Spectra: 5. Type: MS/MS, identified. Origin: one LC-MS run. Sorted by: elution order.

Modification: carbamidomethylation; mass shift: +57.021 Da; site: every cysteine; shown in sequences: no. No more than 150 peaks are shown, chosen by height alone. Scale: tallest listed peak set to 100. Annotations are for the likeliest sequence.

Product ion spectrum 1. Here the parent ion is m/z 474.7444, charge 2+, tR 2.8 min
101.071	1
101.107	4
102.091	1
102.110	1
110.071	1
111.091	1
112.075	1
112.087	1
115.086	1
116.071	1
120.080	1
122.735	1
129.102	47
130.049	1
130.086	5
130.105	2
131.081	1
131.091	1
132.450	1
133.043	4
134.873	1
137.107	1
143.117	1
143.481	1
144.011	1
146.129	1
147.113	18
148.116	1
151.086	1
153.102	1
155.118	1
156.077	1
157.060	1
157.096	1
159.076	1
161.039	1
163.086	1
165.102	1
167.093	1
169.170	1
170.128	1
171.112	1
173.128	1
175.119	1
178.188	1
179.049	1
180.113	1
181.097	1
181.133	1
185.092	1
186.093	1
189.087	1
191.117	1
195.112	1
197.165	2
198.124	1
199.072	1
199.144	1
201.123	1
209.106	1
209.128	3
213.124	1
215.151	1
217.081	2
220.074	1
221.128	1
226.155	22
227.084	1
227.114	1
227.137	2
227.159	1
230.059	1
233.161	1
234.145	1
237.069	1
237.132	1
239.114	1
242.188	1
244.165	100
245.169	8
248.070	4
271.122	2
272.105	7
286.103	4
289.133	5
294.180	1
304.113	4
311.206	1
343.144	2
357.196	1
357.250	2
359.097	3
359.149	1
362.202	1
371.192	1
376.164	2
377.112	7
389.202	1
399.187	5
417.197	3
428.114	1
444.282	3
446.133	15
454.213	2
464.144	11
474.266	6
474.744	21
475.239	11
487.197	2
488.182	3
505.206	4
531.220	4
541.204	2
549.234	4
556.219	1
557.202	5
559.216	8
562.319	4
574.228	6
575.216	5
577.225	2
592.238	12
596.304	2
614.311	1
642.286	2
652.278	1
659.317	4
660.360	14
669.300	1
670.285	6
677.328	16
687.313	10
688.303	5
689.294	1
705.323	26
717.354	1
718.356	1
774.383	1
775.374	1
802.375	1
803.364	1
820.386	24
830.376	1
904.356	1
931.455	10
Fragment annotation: 101.107 a1, 102.110 a1 isotope, 129.102 y1-18, 130.086 y1-17, 130.105 y1-18 isotope, 131.091 y1-17 isotope, 133.043 C(cam) immonium, 147.113 y1, 148.116 y1 isotope, 173.128 int. SI-28, 189.087 int. SE-28, 199.072 int. SE-18, 201.123 int. SI, 217.081 int. SE, 220.074 int. CS-28, 226.155 y2-18, 227.137 y2-17, 230.059 int. CS-18, 244.165 y2, 245.169 y2 isotope, 248.070 int. CS, 271.122 b2-18, 272.105 b2-17, 286.103 int. SES-18, 289.133 b2, 304.113 int. SES, 357.250 y3, 376.164 b3, 377.112 int. CSE, 417.197 int. SESI, 444.282 y4, 464.144 int. CSES, 474.744 parent(2+), 487.197 b4-18, 488.182 b4-17, 505.206 b4, 574.228 b5-18, 575.216 b5-17, 592.238 b5, 660.360 y6, 677.328 a6, 687.313 b6-18, 705.323 b6, 774.383 a7, 802.375 b7, 803.364 y7-17, 820.386 y7
Candidate sequences:
* KCSESIPK - 99%

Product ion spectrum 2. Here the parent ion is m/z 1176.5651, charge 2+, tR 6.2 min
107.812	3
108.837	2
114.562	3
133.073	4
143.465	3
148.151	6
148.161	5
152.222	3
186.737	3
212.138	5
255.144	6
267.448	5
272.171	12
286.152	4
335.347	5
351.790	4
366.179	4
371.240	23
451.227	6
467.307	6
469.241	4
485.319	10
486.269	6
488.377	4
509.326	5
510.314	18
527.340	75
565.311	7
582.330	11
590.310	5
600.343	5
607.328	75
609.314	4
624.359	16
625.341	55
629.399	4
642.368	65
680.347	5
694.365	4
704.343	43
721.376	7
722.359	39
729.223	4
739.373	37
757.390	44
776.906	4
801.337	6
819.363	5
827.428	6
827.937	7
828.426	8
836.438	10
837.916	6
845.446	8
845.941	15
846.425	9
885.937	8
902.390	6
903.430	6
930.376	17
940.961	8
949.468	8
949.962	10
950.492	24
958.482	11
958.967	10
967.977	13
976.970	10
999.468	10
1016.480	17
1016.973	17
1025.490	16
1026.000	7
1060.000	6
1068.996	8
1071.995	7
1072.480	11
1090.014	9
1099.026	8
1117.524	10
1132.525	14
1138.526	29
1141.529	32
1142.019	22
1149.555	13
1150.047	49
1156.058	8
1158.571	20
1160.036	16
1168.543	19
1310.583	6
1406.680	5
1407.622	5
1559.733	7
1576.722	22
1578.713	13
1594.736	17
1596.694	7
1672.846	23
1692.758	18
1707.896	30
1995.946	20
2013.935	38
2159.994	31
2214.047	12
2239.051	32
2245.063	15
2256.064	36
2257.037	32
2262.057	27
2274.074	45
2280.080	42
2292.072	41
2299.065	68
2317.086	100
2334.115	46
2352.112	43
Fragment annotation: 255.144 y2-17, 272.171 y2, 371.240 y3, 510.314 y4-17, 527.340 y4, 624.359 y5-18, 625.341 y5-17, 642.368 y5, 757.390 y6, 801.337 b7, 845.446 y14-18(2+), 845.941 y14-17(2+), 902.390 a8, 930.376 b8, 967.977 y16-17(2+), 1025.490 y17-17(2+), 1026.000 y17-17(2+) isotope, 1578.713 b14-17, 1692.758 b15-18, 1707.896 y14, 2159.994 b19-18, 2239.051 y19, 2352.112 parent
Candidate sequences:
* LGDDEDREPSLRPDDDRVPR - 90%

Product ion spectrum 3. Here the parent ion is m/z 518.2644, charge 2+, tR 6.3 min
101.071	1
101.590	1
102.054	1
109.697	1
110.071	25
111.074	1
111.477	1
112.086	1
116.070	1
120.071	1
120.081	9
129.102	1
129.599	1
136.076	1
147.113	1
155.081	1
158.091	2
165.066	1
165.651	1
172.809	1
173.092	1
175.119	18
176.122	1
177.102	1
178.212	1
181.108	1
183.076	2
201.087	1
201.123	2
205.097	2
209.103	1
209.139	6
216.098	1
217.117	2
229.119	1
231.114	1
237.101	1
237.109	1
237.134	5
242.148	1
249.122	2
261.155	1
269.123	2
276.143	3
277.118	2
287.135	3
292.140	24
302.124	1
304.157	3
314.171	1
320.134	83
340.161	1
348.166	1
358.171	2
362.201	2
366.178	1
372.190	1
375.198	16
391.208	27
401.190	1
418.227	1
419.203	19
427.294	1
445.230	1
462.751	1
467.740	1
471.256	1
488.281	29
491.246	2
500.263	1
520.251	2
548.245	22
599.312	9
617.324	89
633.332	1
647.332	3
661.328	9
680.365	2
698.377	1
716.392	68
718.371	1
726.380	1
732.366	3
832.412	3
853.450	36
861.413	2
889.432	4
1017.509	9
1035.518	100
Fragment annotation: 101.071 Q immonium, 102.054 E immonium, 110.071 H immonium, 111.074 H immonium isotope, 112.086 R-17 immonium, 155.081 a2, 158.091 y1-17, 165.066 b2-18, 173.092 int. AE-28, 175.119 y1, 176.122 y1 isotope, 181.108 int. AH-28, 183.076 b2, 201.087 int. AE, 201.123 int. VE-28, 209.103 int. AH, 209.139 int. HV-28, 229.119 int. VE, 237.134 int. HV, 287.135 y2-17, 292.140 a3, 302.124 b3-18, 304.157 y2, 314.171 int. ELA, 320.134 b3, 348.166 int. HVE-18, 358.171 y3-17, 366.178 int. HVE, 375.198 y3, 391.208 a4, 401.190 b4-18, 418.227 y7-18(2+), 419.203 b4, 462.751 y8(2+), 471.256 y4-17, 488.281 y4, 520.251 a5, 548.245 b5, 599.312 y5-18, 617.324 y5, 633.332 a6, 661.328 b6, 698.377 y6-18, 716.392 y6, 732.366 b7, 853.450 y7, 861.413 b8, 1035.518 parent
Candidate sequences:
* (-17.03)-QAHVELAER - 99%

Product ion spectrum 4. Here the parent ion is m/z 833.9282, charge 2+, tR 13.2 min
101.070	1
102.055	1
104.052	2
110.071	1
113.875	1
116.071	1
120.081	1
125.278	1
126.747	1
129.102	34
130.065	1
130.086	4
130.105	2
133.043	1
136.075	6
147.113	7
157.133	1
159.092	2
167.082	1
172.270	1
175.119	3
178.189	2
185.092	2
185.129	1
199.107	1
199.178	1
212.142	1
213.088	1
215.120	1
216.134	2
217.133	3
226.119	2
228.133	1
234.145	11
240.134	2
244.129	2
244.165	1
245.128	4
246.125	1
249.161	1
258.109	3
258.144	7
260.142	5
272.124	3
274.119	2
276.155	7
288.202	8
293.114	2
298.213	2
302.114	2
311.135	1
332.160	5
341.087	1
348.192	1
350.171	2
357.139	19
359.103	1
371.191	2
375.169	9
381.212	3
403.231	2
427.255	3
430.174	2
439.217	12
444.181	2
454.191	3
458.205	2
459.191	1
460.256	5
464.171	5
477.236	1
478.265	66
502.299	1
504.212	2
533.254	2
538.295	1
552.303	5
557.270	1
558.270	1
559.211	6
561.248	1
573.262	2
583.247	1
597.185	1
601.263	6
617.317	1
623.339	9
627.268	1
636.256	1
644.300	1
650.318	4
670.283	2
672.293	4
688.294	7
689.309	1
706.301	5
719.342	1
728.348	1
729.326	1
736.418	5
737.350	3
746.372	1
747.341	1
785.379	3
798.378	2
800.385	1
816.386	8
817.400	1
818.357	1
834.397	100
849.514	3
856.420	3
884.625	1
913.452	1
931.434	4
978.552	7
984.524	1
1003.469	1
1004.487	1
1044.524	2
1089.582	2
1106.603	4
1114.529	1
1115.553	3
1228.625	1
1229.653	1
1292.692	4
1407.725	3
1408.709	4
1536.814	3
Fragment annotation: 101.070 Q immonium, 102.055 E immonium, 104.052 M immonium, 129.102 y1-18, 130.086 y1-17, 130.105 y1-18 isotope, 136.075 Y immonium, 147.113 y1, 159.092 W immonium, 258.144 y2-18, 260.142 b2, 276.155 y2, 298.213 int. IIA, 348.192 int. ALY, 371.191 int. QEI, 375.169 b3, 427.255 int. EIIA, 430.174 int. DWQ, 439.217 y3, 477.236 int. ALYE, 533.254 a4, 552.303 y4, 557.270 int. WQEI, 558.270 int. KDWQ, 559.211 int. DWQE, 561.248 b4, 623.339 y5, 689.309 b5, 736.418 y6, 818.357 b6, 849.514 y7, 931.434 b7, 978.552 y8, 1044.524 b8, 1089.582 y9-17, 1106.603 y9, 1115.553 b9, 1228.625 b10, 1292.692 y10, 1407.725 y11
Candidate sequences:
* MKDWQEIIALYEK - 99%

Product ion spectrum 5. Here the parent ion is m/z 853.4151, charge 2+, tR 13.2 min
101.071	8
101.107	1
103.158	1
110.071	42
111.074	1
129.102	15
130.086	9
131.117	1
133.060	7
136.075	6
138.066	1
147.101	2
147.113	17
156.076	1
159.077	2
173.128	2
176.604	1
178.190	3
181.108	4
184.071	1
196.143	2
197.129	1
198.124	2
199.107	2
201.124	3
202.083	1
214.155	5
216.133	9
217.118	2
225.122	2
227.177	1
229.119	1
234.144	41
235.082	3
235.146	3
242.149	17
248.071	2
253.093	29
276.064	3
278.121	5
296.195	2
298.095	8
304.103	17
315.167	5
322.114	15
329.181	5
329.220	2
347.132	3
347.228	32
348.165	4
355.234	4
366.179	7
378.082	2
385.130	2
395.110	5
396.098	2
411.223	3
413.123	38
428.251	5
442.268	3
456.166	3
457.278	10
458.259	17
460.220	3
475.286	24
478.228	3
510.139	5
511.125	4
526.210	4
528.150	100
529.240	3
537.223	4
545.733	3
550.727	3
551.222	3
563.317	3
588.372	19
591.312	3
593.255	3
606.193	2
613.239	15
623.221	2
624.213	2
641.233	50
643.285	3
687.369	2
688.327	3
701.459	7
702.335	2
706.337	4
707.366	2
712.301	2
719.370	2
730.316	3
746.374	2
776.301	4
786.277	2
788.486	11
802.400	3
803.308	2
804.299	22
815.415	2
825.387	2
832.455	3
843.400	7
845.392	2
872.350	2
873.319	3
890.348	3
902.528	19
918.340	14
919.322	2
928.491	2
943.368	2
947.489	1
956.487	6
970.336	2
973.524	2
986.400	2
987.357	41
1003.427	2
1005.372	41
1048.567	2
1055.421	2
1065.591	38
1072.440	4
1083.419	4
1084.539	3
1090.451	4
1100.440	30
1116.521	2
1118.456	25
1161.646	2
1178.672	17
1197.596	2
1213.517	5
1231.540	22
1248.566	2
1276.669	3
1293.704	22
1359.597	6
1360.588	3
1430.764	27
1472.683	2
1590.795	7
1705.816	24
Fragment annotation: 101.071 Q immonium, 101.107 K immonium, 110.071 H immonium, 111.074 H immonium isotope, 129.102 y1-18, 130.086 y1-17, 136.075 Y immonium, 147.113 y1, 173.128 int. SL-28, 184.071 int. NS-18, 201.124 int. SL, 202.083 int. NS, 214.155 int. LQ-28, 216.133 y2-18, 217.118 y2-17, 227.177 int. LL, 229.119 int. DI, 234.144 y2, 235.146 y2 isotope, 242.149 int. LQ, 248.071 a2, 253.093 int. HD, 276.064 b2, 298.095 int. CH, 315.167 int. NSL, 329.181 int. QLS, 329.220 y3-18, 347.228 y3, 355.234 int. LLQ, 366.179 int. HDI, 385.130 a3, 395.110 b3-18, 413.123 b3, 428.251 int. NSLL, 442.268 int. SLLQ, 457.278 y4-18, 458.259 y4-17, 475.286 y4, 478.228 int. IYNS, 510.139 b4-18, 526.210 int. CHDI, 528.150 b4, 529.240 int. HDIY, 550.727 b9-18(2+), 551.222 b9-17(2+), 588.372 y5, 613.239 a5, 623.221 b5-18, 641.233 b5, 701.459 y6, 707.366 y12-17(2+), 776.301 a6, 788.486 y7, 804.299 b6, 890.348 a7, 902.528 y8, 918.340 b7, 987.357 b8-18, 1005.372 b8, 1048.567 y9-17, 1065.591 y9, 1100.440 b9-18, 1118.456 b9, 1161.646 y10-17, 1178.672 y10, 1231.540 b10, 1276.669 y11-17, 1293.704 y11, 1359.597 b11, 1430.764 y12, 1472.683 b12, 1590.795 y13, 1705.816 parent
Candidate sequences:
* DCHDIYNSLLQLSK - 99%

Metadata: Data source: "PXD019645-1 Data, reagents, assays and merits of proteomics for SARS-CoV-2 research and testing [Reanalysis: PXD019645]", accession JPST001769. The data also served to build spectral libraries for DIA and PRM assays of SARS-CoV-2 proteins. enzyme=trypsin. Analysis was carried out on Orbitrap Fusion Lumos.